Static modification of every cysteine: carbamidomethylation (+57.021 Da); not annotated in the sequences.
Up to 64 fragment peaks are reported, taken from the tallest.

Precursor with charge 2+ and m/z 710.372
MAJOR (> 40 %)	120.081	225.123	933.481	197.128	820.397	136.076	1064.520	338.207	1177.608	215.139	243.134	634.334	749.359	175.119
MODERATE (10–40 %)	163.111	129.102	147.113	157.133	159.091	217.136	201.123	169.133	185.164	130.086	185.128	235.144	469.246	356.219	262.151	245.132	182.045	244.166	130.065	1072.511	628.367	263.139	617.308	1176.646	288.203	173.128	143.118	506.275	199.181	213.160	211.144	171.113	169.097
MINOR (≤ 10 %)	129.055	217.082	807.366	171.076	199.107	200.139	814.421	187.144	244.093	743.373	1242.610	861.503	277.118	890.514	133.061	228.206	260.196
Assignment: [Acetyl]-TVLMLADQMISR (confidence 0.50); something unlisted (confidence 0.50)
Ions assigned:
ion	m/z
int. LA-CO	157.133
int. IS-CO	173.128
y1	175.119
int. LA	185.128
int. VL-CO	185.164
int. IS	201.123
int. VL	213.160
a2	215.139
int. LM-CO	217.136
b2-H2O	225.123
b2	243.134
int. DQ	244.093
int. LM	245.132
y2	262.151
b3-H2O	338.207
b3	356.219
b4-H2O	469.246
y4	506.275
y5-NH3	617.308
y5	634.334
y6	749.359
y7	820.397
y8	933.481
y9	1064.520
y10	1177.608

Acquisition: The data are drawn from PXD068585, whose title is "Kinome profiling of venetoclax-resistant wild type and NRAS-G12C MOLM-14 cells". Sample species: Homo sapiens. Conditions of this sample: strain: MOLM-14; material: cells; genotype: NRAS G12C; extract: multiplexed kinase inhibitor bead enrichment. Protease: trypsin. The peptide ions were fragmented by HCD; the mass spectrometer was Q Exactive HF.